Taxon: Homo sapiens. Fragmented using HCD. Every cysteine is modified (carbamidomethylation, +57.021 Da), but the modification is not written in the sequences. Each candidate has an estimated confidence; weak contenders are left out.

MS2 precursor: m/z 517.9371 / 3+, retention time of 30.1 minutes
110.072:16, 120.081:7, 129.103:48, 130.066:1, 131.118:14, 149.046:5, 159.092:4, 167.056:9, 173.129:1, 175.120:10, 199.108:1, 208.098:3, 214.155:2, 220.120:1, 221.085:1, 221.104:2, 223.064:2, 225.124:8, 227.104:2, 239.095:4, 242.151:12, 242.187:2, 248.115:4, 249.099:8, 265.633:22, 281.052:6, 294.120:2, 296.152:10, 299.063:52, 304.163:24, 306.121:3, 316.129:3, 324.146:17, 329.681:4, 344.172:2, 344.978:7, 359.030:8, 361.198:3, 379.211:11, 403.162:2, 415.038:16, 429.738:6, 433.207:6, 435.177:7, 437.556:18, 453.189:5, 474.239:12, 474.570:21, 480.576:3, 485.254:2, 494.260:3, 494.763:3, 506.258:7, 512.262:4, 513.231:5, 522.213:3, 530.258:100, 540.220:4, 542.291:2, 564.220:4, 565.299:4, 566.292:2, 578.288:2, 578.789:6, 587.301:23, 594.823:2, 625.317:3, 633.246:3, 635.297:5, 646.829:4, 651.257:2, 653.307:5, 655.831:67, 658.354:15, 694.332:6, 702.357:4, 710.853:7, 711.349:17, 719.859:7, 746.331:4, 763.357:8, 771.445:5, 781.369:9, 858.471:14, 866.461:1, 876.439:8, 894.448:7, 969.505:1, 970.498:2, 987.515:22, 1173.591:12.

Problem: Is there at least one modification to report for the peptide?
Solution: No, there is none to report.

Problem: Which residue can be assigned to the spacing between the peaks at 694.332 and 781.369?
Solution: The two peaks differ by 87.037; this matches serine (S), residue mass 87.032.

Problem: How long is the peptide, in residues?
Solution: 12 residues.

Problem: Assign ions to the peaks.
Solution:
110.072,Imm-H
159.092,Imm-W
175.120,y(1)
199.108,internal PE-CO
214.155,a(2)
225.124,b(2)-NH3
227.104,internal PE
242.151,b(2)
242.187,internal LK
265.633,y(4)++
296.152,internal HW-CO
304.163,y(2)
316.129,internal WE
324.146,internal HW
329.681,y(5)++
361.198,b(3)-H2O
379.211,b(3)
403.162,internal WES
429.738,y(7)++
433.207,y(3)
435.177,internal HWE-H2O
437.556,y(10)+++
453.189,internal HWE
485.254,y(8)-H2O++
494.260,y(8)++
494.763,y(8)++ isotope
512.262,parent-NH3+++
513.231,y(4)-NH3
530.258,y(4)
540.220,internal HWES
578.789,y(9)-NH3++
587.301,y(9)++
646.829,y(10)-H2O++
655.831,y(10)++
658.354,y(5)
694.332,b(5)
710.853,y(11)-H2O++
711.349,y(11)-NH3++
719.859,y(11)++
763.357,b(6)-H2O
771.445,y(6)
781.369,b(6)
858.471,y(7)
866.461,a(7)
876.439,b(7)-H2O
894.448,b(7)
969.505,y(8)-H2O
987.515,y(8)
1173.591,y(9)

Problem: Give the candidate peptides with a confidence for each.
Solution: IQHWESLKPEER
Match probability: 0.99